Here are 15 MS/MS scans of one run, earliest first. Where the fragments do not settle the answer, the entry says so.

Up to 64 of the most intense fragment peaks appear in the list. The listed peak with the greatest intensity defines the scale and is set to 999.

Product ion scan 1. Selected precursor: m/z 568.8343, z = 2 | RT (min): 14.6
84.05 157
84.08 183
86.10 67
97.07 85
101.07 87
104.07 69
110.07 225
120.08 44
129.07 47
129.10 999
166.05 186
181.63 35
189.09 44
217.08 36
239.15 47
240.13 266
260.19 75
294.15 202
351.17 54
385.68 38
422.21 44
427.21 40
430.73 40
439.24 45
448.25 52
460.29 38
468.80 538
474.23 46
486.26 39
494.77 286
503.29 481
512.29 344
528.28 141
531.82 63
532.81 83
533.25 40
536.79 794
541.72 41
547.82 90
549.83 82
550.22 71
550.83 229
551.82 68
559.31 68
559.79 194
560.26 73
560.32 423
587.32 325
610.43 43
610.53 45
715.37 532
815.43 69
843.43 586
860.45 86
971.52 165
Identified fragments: no ion series assigned
Peptide: no reliable match

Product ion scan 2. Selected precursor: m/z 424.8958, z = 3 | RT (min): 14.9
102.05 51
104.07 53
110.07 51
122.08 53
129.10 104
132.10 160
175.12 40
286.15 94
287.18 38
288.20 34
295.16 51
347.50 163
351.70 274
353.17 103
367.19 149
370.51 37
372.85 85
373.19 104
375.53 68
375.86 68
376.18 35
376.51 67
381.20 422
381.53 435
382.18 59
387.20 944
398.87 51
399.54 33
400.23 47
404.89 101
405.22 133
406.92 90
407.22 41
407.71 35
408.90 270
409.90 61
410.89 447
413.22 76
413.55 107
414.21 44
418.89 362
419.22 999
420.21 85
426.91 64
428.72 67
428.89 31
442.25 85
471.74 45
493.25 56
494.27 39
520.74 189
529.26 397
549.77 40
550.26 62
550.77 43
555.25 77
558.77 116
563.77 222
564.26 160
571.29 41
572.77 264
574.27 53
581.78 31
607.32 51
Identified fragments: 132.10 [y1], 288.20 [y2], 287.18 [y4(2+)], 351.70 [y5(2+)], 494.27 [y7(2+)], 286.15 [b2], 442.25 [b3], 571.29 [b4], 428.72 [b6(2+)], 493.25 [b7(2+)], 407.22 [y6-H2O(2+)], 407.71 [y6-NH3(2+)], 420.21 [b6-NH3(2+)], 418.89 [prec-H2O(3+)], 419.22 [prec-NH3(3+)], 102.05 [imm(E)]
Peptide: REREERERL
How sure: 0.98
Chemical formula: C50H89N21O18
Bond coverage: 7 of 8
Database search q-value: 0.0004

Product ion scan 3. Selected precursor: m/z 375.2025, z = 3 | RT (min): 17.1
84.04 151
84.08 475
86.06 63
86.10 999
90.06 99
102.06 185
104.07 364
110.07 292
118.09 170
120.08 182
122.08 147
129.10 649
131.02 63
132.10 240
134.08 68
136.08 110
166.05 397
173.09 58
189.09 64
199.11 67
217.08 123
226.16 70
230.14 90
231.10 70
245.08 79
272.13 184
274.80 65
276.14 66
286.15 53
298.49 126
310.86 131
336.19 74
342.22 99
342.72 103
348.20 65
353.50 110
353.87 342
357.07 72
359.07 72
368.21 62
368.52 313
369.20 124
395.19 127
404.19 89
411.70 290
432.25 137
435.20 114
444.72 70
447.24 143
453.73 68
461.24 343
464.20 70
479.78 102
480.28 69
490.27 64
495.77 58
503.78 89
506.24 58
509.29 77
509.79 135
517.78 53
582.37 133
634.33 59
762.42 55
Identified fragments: 166.05 [y1], 490.27 [y4], 272.13 [b2], 435.20 [b3], 506.24 [b4], 634.33 [b5], 762.42 [b6], 479.78 [b8(2+)], 102.06 [y1-CH4SO], 353.87 [prec-CH4SO(3+)], 369.20 [prec-H2O(3+)], 84.08 [imm(K-NH3)], 136.08 [imm(Y)]
Peptide: RDYAKKPVM[+15.9949]
How sure: 0.90
Chemical formula: C49H82N14O14S
Bond coverage: 6 of 8
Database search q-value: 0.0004
Protein match: Large ribosomal subunit protein mL54 (MRPL54, Q6P161)

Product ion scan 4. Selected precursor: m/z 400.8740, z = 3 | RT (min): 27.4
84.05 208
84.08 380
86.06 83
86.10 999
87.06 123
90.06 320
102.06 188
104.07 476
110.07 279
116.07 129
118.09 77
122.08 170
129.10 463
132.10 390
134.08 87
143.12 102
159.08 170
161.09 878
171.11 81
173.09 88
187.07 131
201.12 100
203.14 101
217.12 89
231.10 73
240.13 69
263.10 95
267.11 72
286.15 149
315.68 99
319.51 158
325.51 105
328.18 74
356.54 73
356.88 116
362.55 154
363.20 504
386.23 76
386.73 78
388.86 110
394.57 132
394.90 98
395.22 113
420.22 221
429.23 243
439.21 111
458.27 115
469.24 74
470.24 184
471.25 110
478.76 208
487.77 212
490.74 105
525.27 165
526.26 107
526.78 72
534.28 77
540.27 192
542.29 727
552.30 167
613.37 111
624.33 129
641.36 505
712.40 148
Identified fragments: no ion series assigned
Peptide: unknown

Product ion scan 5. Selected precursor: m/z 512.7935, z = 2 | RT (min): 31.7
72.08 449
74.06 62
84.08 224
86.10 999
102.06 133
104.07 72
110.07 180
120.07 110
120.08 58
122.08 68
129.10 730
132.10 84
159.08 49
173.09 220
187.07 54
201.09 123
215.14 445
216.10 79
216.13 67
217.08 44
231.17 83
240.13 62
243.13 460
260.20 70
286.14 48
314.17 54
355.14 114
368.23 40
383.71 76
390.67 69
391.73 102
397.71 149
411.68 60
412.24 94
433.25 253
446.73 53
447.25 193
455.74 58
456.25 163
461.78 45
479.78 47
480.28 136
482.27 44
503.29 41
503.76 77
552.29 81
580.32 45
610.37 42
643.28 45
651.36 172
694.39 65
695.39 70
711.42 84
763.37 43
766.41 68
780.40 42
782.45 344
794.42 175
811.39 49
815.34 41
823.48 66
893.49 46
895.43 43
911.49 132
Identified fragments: 132.10 [y1], 231.17 [y2], 368.23 [y3], 482.27 [y4], 610.37 [y5], 711.42 [y6], 782.45 [y7], 391.73 [y7(2+)], 911.49 [y8], 456.25 [y8(2+)], 243.13 [b2], 314.17 [b3], 794.42 [b7], 397.71 [b7(2+)], 893.49 [b8], 447.25 [b8(2+)], 694.39 [y6-NH3], 215.14 [a2], 173.09 [internal AT], 201.09 [internal EA], 72.08 [imm(V)], 74.06 [imm(T)], 84.08 [imm(K-NH3)], 86.10 [imm(L/I)], 102.06 [imm(E)], 110.07 [imm(H)]
Peptide: IEATKNHVL
How sure: 0.99
Chemical formula: C45H77N13O14
Bond coverage: 8 of 8
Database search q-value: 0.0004
Protein match: Large ribosomal subunit protein mL37 (MRPL37, Q9BZE1)

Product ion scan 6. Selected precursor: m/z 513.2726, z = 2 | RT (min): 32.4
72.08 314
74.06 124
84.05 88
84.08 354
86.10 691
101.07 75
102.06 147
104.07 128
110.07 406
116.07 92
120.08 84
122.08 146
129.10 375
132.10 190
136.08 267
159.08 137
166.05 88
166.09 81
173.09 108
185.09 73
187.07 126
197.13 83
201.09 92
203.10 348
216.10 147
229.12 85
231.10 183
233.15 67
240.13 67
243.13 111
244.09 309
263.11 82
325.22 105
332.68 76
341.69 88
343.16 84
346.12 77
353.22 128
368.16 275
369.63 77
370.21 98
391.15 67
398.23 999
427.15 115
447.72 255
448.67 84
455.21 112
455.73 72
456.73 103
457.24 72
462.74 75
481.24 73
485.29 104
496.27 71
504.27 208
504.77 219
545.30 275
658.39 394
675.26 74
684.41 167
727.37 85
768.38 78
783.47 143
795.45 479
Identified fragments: 132.10 [y1], 545.30 [y4], 658.39 [y5], 795.45 [y6], 398.23 [y6(2+)], 462.74 [y7(2+)], 231.10 [b2], 368.16 [b3], 481.24 [b4], 447.72 [b7(2+)], 243.13 [y2-H2O], 74.06 [a1], 203.10 [a2], 504.27 [prec-H2O(2+)], 84.05 [imm(E-H2O)], 86.10 [imm(L/I)], 101.07 [imm(Q)], 102.06 [imm(E)], 110.07 [imm(H)], 504.77 [prec-H2O(2+)+i]
Peptide: TEHIRQEL
How sure: 0.99
Chemical formula: C43H72N14O15
Bond coverage: 5 of 7
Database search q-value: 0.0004
Protein match: Talin-1 (TLN1, Q9Y490)

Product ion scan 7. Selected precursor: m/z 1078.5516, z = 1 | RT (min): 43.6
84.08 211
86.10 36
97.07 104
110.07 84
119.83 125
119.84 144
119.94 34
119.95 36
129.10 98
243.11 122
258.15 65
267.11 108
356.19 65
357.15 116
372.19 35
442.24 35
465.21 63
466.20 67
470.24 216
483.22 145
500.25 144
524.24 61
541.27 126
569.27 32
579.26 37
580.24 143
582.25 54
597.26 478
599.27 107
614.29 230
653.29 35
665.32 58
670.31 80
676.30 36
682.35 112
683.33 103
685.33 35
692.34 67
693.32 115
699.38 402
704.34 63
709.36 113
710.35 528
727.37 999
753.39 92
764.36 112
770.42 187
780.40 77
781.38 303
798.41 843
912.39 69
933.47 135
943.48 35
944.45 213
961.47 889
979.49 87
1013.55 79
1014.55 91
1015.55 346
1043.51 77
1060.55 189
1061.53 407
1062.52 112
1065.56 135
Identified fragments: 258.15 [b2], 372.19 [b3], 500.25 [b4], 614.29 [b5], 727.37 [b6], 798.41 [b7], 961.47 [b8], 483.22 [b4-NH3], 597.26 [b5-NH3], 709.36 [b6-H2O], 710.35 [b6-NH3], 780.40 [b7-H2O], 781.38 [b7-NH3], 944.45 [b8-NH3], 699.38 [a6], 770.42 [a7], 1060.55 [prec-H2O], 1061.53 [prec-NH3], 243.11 [internal NQ], 356.19 [internal QNI], 357.15 [internal NQN], 470.24 [internal NQNI], 84.08 [imm(K-NH3)], 86.10 [imm(L/I)]
Peptide: KENQNIAYV
How sure: 0.99
Chemical formula: C47H75N13O16
Bond coverage: 7 of 8
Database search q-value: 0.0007
Protein match: WD repeat-containing protein 76 (WDR76, Q9H967)

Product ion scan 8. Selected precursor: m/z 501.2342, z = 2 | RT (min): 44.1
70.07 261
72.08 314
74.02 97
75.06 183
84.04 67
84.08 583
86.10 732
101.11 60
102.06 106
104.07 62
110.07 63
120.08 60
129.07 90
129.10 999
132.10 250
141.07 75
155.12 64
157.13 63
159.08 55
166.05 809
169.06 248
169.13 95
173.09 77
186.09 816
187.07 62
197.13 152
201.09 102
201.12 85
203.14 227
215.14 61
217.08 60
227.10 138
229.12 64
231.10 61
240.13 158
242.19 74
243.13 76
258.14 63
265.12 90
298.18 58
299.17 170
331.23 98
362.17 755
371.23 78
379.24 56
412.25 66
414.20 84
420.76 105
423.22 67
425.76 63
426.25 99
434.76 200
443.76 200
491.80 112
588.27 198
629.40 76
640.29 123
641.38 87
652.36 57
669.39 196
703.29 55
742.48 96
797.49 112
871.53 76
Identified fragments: 166.05 [y1], 265.12 [y2], 362.17 [y3], 588.27 [y5], 703.29 [y6], 186.09 [b2], 299.17 [b3], 414.20 [b4], 640.29 [b6], 201.12 [y2-CH4SO], 298.18 [y3-CH4SO], 169.06 [b2-NH3], 169.13 [internal PV-CO], 197.13 [internal PV], 227.10 [internal PE], 229.12 [internal ID], 423.22 [internal PEPV], 70.07 [imm(P)], 72.08 [imm(V)], 84.04 [imm(E-H2O)], 86.10 [imm(L/I)], 102.06 [imm(E)]
Peptide: GQIDPEPVM[+15.9949]
How sure: 0.99
Chemical formula: C42H68N10O16S
Bond coverage: 6 of 8
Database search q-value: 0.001
Protein match: Double-strand-break repair protein rad21 homolog (RAD21, O60216)
Probable co-eluting peptide: KEIGQLKAI/2 at m/z 500.32, with 132.10 [y1], 203.14 [y2], 258.14 [b2], 331.23 [y3], 371.23 [b3], 629.40 [y6], 669.39 [b6], 742.48 [y7], 797.49 [b7]

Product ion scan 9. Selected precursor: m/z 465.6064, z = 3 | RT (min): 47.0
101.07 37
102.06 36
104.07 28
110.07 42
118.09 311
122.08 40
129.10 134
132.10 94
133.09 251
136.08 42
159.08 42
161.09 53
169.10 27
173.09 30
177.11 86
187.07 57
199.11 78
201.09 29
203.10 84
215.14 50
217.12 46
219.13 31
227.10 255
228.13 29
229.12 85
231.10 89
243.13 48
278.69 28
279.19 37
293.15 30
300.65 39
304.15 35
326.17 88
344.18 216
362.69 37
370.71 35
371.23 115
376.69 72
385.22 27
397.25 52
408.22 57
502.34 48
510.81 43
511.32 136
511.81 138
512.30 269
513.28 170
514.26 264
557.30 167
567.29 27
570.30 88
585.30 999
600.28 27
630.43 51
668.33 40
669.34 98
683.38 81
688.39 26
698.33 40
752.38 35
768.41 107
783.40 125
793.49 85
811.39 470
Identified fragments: no ion series assigned
Peptide: no peptide assigned

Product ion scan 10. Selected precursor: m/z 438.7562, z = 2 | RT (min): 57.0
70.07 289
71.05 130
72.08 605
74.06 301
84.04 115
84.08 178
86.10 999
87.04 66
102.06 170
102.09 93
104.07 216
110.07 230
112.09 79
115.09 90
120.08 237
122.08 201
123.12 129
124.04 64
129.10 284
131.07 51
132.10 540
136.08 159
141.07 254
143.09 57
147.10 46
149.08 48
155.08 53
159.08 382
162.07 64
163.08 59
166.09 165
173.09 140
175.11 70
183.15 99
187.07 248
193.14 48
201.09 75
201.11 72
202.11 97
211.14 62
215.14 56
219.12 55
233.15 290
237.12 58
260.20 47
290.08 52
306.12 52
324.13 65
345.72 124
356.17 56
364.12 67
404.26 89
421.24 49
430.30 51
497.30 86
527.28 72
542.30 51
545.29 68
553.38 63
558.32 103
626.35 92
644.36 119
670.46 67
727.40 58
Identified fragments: no ion series assigned
Peptide: not identified

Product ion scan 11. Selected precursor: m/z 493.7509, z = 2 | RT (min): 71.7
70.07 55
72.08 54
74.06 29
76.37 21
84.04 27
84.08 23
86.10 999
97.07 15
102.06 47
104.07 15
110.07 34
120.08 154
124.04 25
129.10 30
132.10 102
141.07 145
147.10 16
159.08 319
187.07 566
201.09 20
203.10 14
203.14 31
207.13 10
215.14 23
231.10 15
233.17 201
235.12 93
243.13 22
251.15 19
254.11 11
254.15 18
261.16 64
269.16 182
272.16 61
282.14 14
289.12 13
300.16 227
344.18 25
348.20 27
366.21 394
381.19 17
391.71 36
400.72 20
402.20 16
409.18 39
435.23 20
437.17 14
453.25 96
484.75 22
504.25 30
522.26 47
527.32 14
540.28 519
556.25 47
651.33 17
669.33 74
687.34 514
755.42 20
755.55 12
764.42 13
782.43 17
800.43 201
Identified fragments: 132.10 [y1], 269.16 [y2], 366.21 [y3], 453.25 [y4], 540.28 [y5], 687.34 [y6], 344.18 [y6(2+)], 800.43 [y7], 400.72 [y7(2+)], 187.07 [b2], 300.16 [b3], 251.15 [y2-H2O], 348.20 [y3-H2O], 435.23 [y4-H2O], 522.26 [y5-H2O], 669.33 [y6-H2O], 391.71 [y7-H2O(2+)], 282.14 [b3-H2O], 159.08 [a2], 272.16 [a3], 484.75 [prec-H2O(2+)], 215.14 [internal EL-CO], 233.17 [internal LF-CO], 235.12 [internal PH], 243.13 [internal EL], 261.16 [internal LF], 409.18 [internal SSPH], 70.07 [imm(P)], 84.04 [imm(E-H2O)], 86.10 [imm(L/I)], 102.06 [imm(E)], 110.07 [imm(H)], 120.08 [imm(F)]
Peptide: GELFSSPHL
How sure: 0.99
Chemical formula: C45H67N11O14
Bond coverage: 7 of 8
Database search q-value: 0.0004
Protein match: HAUS augmin-like complex subunit 7 (HAUS7, Q99871)

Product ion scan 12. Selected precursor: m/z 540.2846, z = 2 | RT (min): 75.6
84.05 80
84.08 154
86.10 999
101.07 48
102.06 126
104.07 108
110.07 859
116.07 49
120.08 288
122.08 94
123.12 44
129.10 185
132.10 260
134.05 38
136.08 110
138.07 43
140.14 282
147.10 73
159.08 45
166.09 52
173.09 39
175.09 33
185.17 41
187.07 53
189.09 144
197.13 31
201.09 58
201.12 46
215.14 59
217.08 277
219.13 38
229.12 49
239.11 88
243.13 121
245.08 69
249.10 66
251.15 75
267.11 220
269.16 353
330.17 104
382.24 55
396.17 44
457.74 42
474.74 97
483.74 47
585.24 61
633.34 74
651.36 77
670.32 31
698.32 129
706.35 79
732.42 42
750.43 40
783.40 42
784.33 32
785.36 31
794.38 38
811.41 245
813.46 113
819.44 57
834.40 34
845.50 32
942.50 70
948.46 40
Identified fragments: 132.10 [y1], 269.16 [y2], 382.24 [y3], 813.46 [y7], 942.50 [y8], 267.11 [b2], 585.24 [b5], 698.32 [b6], 811.41 [b7], 948.46 [b8], 474.74 [b8(2+)], 251.15 [y2-H2O], 249.10 [b2-H2O], 396.17 [b3-H2O], 794.38 [b7-NH3], 239.11 [a2], 84.05 [imm(E-H2O)], 86.10 [imm(L/I)], 102.06 [imm(E)], 110.07 [imm(H)], 120.08 [imm(F)]
Peptide: HEFGNILHL
How sure: 0.99
Chemical formula: C50H74N14O13
Bond coverage: 6 of 8
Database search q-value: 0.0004
Protein match: Zinc finger protein 182 (ZNF182, P17025)

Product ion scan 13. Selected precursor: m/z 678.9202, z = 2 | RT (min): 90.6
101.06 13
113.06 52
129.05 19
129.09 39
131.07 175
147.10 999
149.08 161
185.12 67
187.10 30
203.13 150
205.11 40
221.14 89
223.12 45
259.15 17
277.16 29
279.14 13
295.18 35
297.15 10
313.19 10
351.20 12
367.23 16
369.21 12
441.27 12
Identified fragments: no ion series assigned
Peptide: no peptide assigned

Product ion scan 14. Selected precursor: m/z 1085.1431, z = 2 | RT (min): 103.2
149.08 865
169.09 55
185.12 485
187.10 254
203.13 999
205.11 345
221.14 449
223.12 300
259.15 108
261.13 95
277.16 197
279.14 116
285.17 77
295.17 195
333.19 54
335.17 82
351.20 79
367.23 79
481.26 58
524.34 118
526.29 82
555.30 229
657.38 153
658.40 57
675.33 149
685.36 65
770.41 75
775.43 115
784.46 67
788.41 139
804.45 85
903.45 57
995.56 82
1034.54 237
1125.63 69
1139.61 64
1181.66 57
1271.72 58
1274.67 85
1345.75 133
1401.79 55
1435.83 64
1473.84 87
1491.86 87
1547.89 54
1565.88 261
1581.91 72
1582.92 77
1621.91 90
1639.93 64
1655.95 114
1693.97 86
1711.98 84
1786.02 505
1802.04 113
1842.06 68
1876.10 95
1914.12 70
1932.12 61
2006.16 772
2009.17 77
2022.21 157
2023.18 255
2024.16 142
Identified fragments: no ion series assigned
Peptide: not identified

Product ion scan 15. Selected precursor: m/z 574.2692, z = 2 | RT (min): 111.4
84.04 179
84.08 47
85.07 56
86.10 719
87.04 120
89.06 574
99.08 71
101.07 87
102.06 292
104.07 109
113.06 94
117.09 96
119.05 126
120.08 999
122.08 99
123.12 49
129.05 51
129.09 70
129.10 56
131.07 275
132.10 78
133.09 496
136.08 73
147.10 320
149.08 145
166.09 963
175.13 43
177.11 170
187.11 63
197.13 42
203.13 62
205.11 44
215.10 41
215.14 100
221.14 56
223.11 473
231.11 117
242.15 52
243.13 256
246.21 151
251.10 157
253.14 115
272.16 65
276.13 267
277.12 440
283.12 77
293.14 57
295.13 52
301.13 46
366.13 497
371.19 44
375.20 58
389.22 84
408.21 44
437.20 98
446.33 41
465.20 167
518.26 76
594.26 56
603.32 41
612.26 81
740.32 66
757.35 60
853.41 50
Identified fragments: 166.09 [y1], 295.13 [y2], 408.21 [y3], 251.10 [b2], 366.13 [b3], 465.20 [b4], 612.26 [b5], 740.32 [b6], 853.41 [b7], 277.12 [y2-H2O], 518.26 [y4-H2O], 594.26 [b5-H2O], 223.11 [a2], 437.20 [a4], 187.11 [internal DV-CO], 215.10 [internal DV], 215.14 [internal LE-CO], 242.15 [internal QL], 243.13 [internal LE], 276.13 [internal FQ], 371.19 [internal QLE], 375.20 [internal VFQ], 389.22 [internal FQL], 84.04 [imm(E-H2O)], 86.10 [imm(L/I)], 101.07 [imm(Q)], 102.06 [imm(E)], 120.08 [imm(F)], 136.08 [imm(Y)]
Peptide: SYDVFQLEF
How sure: 0.95
Chemical formula: C55H74N10O17
Bond coverage: 7 of 8
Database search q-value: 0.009
Protein match: Fascin (FSCN1, Q16658)

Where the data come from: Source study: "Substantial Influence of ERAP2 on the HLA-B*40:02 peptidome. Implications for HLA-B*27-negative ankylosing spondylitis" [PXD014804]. The sample originates from Homo sapiens. No enzymatic digestion preceded the measurement of these peptides. Acquisition: HCD on Q Exactive.